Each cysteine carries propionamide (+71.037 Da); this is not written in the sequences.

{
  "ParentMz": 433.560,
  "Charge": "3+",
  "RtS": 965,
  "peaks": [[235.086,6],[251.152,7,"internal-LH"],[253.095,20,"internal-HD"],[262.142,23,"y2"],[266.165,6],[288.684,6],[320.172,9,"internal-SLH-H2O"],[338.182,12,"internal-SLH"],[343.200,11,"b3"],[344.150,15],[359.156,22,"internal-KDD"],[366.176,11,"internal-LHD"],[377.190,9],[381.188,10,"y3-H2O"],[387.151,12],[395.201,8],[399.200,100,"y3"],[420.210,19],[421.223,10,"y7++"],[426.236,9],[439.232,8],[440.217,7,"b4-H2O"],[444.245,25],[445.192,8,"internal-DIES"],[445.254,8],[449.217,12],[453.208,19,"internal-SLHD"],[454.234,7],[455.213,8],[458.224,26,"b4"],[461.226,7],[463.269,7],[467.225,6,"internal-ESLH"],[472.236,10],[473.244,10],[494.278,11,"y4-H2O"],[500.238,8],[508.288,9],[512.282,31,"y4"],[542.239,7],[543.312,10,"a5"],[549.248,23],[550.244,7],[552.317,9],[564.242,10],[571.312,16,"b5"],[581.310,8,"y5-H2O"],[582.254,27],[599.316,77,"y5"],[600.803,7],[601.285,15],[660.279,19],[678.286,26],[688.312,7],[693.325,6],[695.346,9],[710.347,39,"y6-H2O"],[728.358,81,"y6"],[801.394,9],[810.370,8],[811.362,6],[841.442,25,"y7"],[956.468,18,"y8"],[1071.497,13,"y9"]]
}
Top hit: VKDDIESLHDK
Estimated confidence: 0.99
Modifications: none
Bond coverage: 8 of 10
From protein: Cytoplasmic dynein 1 heavy chain 1 (DYNC1H1, Q14204)
Location: 612-622
Taxon: Homo sapiens
Observed mass: 1297.658 Da
Residues whose order the peaks leave open: V1-K2, D10-K11

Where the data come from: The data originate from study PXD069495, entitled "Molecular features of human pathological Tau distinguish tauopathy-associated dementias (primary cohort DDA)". This sample is of Homo sapiens origin. Experimental condition: material: cerebral cortex; clinical group: Alzheimer disease; extract: sarkosyl-insoluble fraction. Cleaved with trypsin. The mass spectrometer used for acquisition was timsTOF Pro.